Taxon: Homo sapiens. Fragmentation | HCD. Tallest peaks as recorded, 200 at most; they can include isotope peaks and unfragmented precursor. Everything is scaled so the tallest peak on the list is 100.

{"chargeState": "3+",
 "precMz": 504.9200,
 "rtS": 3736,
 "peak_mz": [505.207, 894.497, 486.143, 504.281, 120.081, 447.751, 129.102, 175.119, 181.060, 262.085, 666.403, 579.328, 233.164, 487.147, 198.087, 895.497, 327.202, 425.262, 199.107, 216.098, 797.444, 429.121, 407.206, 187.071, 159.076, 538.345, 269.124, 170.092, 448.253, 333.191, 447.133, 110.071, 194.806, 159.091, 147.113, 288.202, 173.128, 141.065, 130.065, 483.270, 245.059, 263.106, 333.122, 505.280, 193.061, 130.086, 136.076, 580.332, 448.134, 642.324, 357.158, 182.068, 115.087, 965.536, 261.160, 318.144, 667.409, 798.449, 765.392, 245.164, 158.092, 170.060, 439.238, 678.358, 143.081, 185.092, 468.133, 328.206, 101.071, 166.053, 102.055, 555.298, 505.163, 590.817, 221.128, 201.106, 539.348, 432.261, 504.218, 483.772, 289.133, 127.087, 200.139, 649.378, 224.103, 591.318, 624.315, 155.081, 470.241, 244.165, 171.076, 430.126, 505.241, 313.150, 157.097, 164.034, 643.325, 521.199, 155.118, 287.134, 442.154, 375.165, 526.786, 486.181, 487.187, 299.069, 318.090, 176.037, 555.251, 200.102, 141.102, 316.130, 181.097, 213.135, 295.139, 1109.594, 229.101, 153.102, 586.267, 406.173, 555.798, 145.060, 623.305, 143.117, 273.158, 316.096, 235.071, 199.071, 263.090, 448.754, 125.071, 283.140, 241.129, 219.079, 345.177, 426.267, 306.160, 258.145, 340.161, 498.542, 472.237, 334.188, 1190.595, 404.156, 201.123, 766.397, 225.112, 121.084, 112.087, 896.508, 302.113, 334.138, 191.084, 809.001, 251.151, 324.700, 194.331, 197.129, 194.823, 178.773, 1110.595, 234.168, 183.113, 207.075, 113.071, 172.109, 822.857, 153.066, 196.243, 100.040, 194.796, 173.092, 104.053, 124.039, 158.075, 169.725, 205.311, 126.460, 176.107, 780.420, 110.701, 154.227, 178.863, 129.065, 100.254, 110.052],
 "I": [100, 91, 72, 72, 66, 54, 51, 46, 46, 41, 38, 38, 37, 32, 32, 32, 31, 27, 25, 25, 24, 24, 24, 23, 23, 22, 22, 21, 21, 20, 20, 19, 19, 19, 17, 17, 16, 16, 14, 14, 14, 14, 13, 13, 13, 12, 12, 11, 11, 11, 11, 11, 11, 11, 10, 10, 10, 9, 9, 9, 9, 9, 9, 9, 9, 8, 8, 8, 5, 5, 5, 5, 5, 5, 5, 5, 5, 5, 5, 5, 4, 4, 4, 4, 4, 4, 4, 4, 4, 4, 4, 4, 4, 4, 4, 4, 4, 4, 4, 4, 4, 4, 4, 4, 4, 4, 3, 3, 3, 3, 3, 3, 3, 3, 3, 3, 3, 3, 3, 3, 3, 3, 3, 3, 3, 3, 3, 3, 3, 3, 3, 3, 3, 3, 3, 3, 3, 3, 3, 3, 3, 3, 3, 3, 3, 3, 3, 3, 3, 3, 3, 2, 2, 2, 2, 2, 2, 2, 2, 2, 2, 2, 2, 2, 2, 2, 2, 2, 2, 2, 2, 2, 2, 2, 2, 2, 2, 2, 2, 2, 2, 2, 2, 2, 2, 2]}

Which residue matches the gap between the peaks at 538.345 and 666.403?
Delta = 128.058; match: glutamine (Q) (residue mass 128.059).

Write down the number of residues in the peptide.
A total of 14 residues.

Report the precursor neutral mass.
Computed: 1511.738 Da. Method: (m/z − 1.00728) × 3.

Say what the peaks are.
y7 894.497, y7++ 447.751, y1 175.119, b2 262.085, y5 666.403, b2-CH4SO 198.087, y7 iso1 895.497, y3 425.262, int(AGS) 216.098, y6 797.444, y4 538.345, b3-CH4SO 269.124, y7++ iso1 448.253, imm H 110.071, y2 288.202, y8++ 483.270, b2-NH3 245.059, b3 333.122, int(PMQ) 357.158, y8 965.536, y4-NH3++ 261.160, y5 iso1 667.409, y6 iso1 798.449, y1-NH3 158.092, y7-NH3++ 439.238, imm Q 101.071, y10++ 555.298, y11++ 590.817, y4 iso1 539.348, y8++ iso1 483.772, y5-NH3 649.378, y11++ iso1 591.318, int(PMQL) 470.241, int(GSAP) 313.150, int(AAGS) 287.134, y9++ 526.786, b7-CH4SO 555.251, int(AAG) 200.102, y3++ 213.135, y10 1109.594, y10++ iso1 555.798, b3-NH3 316.096, b2 iso1 263.090, y7++ iso2 448.754, y3 iso1 426.267, b4-CH4SO 340.161, b4 404.156, imm R-NH3 112.087, y7 iso2 896.508, y10 iso1 1110.595, imm M 104.053, y6-NH3 780.420

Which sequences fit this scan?
- NM[Oxidation]AAGSAPMQLHLR (0.99)

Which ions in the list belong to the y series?
y1, y2, y3, y4, y5, y6, y7, y8, y9, y10 and y11.